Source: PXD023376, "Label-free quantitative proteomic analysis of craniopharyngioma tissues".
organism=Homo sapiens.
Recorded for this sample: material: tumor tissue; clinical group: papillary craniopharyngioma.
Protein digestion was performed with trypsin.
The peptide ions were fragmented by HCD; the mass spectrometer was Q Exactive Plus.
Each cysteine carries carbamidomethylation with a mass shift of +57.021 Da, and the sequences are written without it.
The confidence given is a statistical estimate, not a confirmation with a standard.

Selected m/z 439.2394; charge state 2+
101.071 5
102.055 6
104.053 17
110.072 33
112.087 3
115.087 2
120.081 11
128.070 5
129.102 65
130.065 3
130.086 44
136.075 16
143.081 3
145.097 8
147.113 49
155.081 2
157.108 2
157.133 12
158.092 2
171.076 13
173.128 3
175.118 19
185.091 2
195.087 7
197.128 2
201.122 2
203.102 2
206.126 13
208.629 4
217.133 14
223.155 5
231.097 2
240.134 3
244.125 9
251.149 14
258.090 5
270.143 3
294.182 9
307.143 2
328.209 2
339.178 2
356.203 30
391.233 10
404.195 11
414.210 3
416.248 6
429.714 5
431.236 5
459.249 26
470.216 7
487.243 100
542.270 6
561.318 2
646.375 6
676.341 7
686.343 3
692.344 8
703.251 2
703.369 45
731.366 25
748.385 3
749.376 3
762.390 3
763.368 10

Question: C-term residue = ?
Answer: K, that is, lysine.

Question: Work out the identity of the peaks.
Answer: 147.11 [y1 +K]; 294.18 [y2 +F]; 391.23 [y3 +P]; 356.20 [b3 +RQA]; 487.24 [b4 +M]; 244.13 [b4 2+]; 731.37 [b6 +PF]; 129.10 [y1-H2O]; 130.09 [y1-NH3]; 339.18 [b3-NH3]; 470.22 [b4-NH3]; 328.21 [a3]; 459.25 [a4]; 703.37 [a6]; 101.07 [imm(Q)]; 104.05 [imm(M)]; 112.09 [imm(R-NH3)]; 120.08 [imm(F)]

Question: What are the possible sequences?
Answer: RQAMPFK, 98%

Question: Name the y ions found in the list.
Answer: y1, y2 and y3.

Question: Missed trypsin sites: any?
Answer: missed=1; after R1.